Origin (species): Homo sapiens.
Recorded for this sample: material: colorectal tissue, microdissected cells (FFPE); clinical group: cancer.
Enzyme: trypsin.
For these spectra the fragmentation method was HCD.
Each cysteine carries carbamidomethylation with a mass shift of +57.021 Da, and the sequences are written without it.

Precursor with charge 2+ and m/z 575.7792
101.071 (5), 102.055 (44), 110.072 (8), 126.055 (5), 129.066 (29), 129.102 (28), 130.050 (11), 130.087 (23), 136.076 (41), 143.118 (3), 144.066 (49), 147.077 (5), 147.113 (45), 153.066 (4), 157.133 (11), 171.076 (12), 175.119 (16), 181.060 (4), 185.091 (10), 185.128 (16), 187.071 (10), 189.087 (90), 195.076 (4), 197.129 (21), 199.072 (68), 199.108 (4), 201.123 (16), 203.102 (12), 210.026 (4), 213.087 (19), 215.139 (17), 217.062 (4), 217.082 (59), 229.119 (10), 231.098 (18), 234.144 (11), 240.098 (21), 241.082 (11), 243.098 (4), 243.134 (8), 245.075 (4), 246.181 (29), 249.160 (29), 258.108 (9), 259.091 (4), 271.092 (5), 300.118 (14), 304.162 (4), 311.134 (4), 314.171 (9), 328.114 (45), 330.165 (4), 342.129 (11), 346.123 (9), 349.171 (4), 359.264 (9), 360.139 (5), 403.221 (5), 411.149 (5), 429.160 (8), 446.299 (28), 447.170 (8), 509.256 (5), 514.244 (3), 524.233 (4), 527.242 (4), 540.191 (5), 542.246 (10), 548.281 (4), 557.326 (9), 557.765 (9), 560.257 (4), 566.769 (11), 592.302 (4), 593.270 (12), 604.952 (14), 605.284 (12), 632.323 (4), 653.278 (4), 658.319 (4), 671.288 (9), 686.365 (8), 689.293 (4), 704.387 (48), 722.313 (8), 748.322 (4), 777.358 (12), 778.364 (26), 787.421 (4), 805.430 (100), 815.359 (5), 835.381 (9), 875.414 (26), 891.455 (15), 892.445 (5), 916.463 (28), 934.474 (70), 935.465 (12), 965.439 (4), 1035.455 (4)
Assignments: immonium E 102.055, y1-H2O 129.102, y1-NH3 130.087, y1 147.113, a2 189.087, b2-H2O 199.072, internal-SL 201.123, internal-TE-CO 203.102, internal-TE-H2O 213.087, b2 217.082, internal-TE 231.098, internal-EE-H2O 241.082, y2 246.181, internal-EE 259.091, b3-H2O 328.114, internal-ESL 330.165, internal-ETE-H2O 342.129, b3 346.123, y3 359.264, internal-ETE 360.139, y7^2 403.221, b4-H2O 429.160, y4 446.299, b4 447.170, y9-H2O^2 509.256, y5-H2O 557.326, prec-H2O^2 566.769, y6-H2O 686.365, y6 704.387, y7-H2O 787.421, y7 805.430, y8-H2O 916.463, y8 934.474
Candidate peptides: {"N[+0.9840]TETEESLVK": "99%"}
Modifications: deamidation on N1 | Molecular formula: C47H79N11O22 | Calculated mass: 1149.5401 Da | Precursor mass error: +3.2 ppm | Share of listed intensity explained: 57% | Cleavages seen: 7 of 9 | Taxon: Homo sapiens | Order taken from the database: N1-T2